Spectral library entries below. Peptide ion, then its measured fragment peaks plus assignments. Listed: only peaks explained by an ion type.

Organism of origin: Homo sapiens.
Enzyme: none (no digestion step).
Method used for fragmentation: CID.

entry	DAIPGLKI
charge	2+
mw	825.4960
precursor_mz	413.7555
#peak_mz	intensity	Ion
159.077	5	a2
187.071	9	b2
260.196	2	y2
264.182	3	y5^2+
272.161	7	a3
300.155	52	b3
320.722	4	y6^2+
348.212	2	b7^2+
404.750	2	precursor-H2O^2+
527.355	100	y5
567.317	3	b6
640.436	6	y6
695.414	3	b7
Estimated probability: 0.95

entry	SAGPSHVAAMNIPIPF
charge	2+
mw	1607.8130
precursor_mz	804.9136
#peak_mz	intensity	Ion
263.139	47	y2
473.276	29	y4
586.363	5	y5
617.306	13	b13^2+
665.337	3	b14-NH3^2+
673.851	23	b14^2+
700.395	4	y6
707.341	4	b8
722.371	3	b15^2+
778.377	11	b9
909.427	10	b10
1023.453	11	b11
1136.550	100	b12
1329.655	3	b14-NH3
1346.689	96	b14
Estimated probability: 0.99

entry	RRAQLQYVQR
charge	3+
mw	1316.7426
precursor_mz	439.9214
#peak_mz	intensity	Ion
175.119	33	y1
248.144	11	b4-NH3^2+
256.657	11	b4^2+
303.177	22	y2
367.223	11	b3-NH3
368.716	13	b6-NH3^2+
377.228	35	b6^2+
384.244	16	b3
402.246	39	y3
433.922	15	precursor-H2O^3+
434.246	73	precursor-NH3^3+
458.760	57	b7^2+
494.295	47	b4-H2O
495.278	61	b4-NH3
508.293	71	b8^2+
565.309	87	y4
572.323	100	b9^2+
581.328	37	y9^2+
608.363	23	b5-NH3
676.341	21	y5-NH3
693.370	24	y5
Estimated probability: 0.99